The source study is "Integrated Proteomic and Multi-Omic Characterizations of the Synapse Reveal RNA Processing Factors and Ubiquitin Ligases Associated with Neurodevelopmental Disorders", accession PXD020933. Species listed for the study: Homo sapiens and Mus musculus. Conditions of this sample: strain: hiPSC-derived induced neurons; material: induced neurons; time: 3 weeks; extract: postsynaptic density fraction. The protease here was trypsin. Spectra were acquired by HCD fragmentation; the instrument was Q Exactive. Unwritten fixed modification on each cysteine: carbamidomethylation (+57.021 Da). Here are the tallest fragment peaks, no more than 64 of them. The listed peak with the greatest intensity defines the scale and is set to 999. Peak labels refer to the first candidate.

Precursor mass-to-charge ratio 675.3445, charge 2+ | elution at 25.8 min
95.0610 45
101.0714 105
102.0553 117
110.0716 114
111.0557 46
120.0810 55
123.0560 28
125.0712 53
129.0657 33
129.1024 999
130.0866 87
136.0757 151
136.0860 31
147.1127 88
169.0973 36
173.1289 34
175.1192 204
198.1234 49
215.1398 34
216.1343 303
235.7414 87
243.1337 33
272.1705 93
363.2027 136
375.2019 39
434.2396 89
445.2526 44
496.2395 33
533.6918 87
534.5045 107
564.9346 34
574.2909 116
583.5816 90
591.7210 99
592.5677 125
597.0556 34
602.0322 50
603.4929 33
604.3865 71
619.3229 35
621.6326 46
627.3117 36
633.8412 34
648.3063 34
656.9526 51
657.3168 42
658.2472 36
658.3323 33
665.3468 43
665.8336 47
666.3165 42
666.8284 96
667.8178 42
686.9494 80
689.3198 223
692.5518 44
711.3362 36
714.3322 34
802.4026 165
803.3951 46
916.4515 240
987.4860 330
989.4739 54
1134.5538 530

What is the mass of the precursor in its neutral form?
The calculation (m/z − 1.00728) × 2 returns 1348.674 Da.

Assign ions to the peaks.
mz,ion
175.1192,y1 +R
445.2526,y4 +QAA
574.2909,y5 +E
689.3198,y6 +N[Deamidated]
802.4026,y7 +L
916.4515,y8 +N
987.4860,y9 +A
1134.5538,y10 +F
216.1343,b2 +SK
363.2027,b3 +F
434.2396,b4 +A
198.1234,b2-H2O
666.8284,prec-NH3²⁺
101.0714,Imm-Q
102.0553,Imm-E
120.0810,Imm-F

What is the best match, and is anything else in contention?
SKFANLN[Deamidated]EQAAR - secure, 99%